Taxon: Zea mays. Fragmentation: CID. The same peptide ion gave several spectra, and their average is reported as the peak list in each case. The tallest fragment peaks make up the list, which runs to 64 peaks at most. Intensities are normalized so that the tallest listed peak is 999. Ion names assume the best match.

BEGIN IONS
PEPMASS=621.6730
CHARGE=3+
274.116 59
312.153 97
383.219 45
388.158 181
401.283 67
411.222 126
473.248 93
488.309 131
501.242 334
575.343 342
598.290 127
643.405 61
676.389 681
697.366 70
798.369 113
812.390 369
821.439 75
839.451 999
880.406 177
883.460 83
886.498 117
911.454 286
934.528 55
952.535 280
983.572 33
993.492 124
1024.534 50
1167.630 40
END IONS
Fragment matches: y7 839.451 | y6 676.389 | b7 812.390 | y5 575.343 | b4 501.242 | b8 911.454 | y8 952.535 | b3 388.158 | y4 488.309 | b5 598.290 | y7-H2O++ 411.222 | internal-PVD 312.153 | a4 473.248 | a8 883.460 | y7-H2O 821.439 | b6 697.366 | y3 401.283 | b2 274.116 | y8-H2O 934.528 | b9 1024.534
Hits:
- IC(+57.02)NIPVDVIYTSSLIR, probability 0.99
Modifications: carbamidomethylation on C2 | Backbone bonds with an ion: 12 of 15 | Stretches of unproven order: I1-C2, L14-R16